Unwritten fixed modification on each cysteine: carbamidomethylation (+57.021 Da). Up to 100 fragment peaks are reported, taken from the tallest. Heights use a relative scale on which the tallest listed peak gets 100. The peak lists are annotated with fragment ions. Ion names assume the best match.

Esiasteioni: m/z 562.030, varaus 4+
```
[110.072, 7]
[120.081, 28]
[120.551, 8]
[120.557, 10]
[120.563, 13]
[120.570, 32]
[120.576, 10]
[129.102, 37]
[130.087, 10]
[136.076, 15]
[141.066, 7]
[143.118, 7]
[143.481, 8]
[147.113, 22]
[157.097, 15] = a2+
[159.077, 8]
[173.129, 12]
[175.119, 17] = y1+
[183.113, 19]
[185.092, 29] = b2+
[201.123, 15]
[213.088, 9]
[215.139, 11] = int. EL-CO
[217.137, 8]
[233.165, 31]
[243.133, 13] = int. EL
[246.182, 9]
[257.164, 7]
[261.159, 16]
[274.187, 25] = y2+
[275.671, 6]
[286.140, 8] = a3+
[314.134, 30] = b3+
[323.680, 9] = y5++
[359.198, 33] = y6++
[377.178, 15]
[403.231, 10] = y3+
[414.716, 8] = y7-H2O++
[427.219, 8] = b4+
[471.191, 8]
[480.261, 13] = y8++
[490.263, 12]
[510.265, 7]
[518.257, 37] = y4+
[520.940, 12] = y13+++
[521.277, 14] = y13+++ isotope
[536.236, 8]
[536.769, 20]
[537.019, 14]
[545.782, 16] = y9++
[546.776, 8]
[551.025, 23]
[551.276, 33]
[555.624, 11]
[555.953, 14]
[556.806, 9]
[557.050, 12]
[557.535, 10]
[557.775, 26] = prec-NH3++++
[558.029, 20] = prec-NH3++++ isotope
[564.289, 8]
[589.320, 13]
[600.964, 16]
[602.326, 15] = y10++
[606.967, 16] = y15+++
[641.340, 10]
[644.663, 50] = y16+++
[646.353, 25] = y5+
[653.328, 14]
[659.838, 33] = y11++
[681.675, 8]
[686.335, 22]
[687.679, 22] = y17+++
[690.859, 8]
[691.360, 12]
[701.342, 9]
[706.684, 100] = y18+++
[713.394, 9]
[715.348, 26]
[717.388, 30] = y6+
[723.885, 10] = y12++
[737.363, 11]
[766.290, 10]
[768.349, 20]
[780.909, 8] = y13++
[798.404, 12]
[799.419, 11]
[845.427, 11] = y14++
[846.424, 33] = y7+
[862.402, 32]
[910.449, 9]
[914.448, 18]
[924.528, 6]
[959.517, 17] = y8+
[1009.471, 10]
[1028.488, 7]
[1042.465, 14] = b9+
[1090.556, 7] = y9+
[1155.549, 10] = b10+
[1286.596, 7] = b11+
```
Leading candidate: [Delta:H(2)C(2)]-TGELEENKDIMLEAKDEVR (moderate, 80%)
Neutral mass: 2244.091 Da

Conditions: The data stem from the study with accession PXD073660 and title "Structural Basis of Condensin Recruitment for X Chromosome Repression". The sample analysed here came from Caenorhabditis elegans. Recorded for this sample: treatment: BS3 cross-linking; dose: 0.5 mM BS3; extract: in-gel trypsin digest of cross-linked bands. The peptides come from proteins digested with trypsin. Acquisition was done on Orbitrap Ascend.